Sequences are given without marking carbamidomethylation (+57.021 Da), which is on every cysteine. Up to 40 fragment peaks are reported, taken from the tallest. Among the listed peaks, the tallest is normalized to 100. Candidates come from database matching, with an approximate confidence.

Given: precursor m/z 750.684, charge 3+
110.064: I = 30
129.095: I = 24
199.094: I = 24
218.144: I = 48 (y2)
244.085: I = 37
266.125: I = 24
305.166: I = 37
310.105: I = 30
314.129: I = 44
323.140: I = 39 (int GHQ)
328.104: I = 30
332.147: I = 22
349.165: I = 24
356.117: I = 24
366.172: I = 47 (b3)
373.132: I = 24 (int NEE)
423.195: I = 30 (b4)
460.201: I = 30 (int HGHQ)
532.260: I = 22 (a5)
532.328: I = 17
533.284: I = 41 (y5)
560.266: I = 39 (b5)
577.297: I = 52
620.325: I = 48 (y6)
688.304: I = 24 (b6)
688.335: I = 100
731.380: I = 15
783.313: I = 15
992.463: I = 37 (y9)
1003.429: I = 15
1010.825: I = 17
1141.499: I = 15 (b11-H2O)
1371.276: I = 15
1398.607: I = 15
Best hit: DLHGHQPEGTSVNEESEVSAK
Reliability: 0.90
Alternative assignments: none in contention
Mods: none
Calculated monoisotopic mass: 2249.0196 Da
Protein: D-alanyl-D-alanine carboxypeptidase DacA (dacA, P08750)
Residues: 178-198
Species: Bacillus subtilis
Observed mass: 2249.030 Da
Order not shown by the fragments: D1-H3, P7-V12, N13-E15, E17-S19, A20-K21

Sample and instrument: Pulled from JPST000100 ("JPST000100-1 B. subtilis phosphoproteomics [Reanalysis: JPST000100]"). The sample was taken from Bacillus subtilis. Protein cleavage by trypsin. The instrument used was TripleTOF 5600.